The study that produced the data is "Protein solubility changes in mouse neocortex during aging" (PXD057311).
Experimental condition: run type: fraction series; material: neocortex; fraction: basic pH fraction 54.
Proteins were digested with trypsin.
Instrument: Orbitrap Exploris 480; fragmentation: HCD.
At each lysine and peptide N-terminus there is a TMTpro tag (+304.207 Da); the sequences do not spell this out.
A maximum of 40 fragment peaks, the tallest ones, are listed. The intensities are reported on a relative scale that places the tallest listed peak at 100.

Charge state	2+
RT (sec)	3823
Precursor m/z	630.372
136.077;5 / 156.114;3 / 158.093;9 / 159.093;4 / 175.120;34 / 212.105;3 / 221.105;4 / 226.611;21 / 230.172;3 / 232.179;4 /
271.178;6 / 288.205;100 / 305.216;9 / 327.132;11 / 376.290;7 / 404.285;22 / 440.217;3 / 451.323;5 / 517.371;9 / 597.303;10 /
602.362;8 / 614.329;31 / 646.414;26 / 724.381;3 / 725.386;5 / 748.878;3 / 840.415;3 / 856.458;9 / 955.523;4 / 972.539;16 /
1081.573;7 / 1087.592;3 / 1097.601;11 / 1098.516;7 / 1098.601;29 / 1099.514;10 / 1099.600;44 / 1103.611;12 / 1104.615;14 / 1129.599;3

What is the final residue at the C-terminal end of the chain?
Arginine, i.e. R.

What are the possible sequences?
1. VIEPNDLR (confidence 98%)

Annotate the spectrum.
288.205 y2 | 175.120 y1 | 614.329 y5 | 646.414 b3 | 404.285 b1 | 972.539 b6 | 327.132 internal PND | 597.303 y5-NH3 | 158.093 y1-NH3 | 856.458 y7 | 305.216 whole tag | 517.371 b2 | 376.290 a1 | 271.178 y2-NH3 | 212.105 internal PN | 440.217 internal PNDL

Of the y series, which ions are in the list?
y1, y2, y5 and y7.

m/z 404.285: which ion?
m/z 404.285, ion b1, the first residue (V), charge 1+.